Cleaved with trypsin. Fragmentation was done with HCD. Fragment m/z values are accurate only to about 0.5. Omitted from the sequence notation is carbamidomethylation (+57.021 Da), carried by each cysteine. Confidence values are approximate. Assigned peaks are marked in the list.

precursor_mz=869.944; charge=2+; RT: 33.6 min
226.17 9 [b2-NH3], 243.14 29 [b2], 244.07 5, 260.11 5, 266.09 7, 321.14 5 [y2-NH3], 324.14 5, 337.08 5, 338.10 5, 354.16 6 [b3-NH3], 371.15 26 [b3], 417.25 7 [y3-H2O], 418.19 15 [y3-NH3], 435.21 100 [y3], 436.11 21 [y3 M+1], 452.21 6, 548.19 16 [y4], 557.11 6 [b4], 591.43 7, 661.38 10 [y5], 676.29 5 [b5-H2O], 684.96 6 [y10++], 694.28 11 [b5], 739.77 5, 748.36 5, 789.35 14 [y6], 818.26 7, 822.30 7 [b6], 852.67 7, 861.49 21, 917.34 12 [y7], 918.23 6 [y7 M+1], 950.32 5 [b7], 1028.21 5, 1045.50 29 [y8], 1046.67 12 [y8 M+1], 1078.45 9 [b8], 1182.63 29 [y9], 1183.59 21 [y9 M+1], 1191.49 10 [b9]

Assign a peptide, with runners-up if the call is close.
NQQWHQQQLIPYR [99%]

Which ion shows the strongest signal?
The peak at m/z 435.21 is assigned to y3, which represents the last 3 residues (PYR), charge 1+.

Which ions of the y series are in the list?
y3, y4, y5, y6, y7, y8, y9 and y10.

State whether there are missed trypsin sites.
It has none.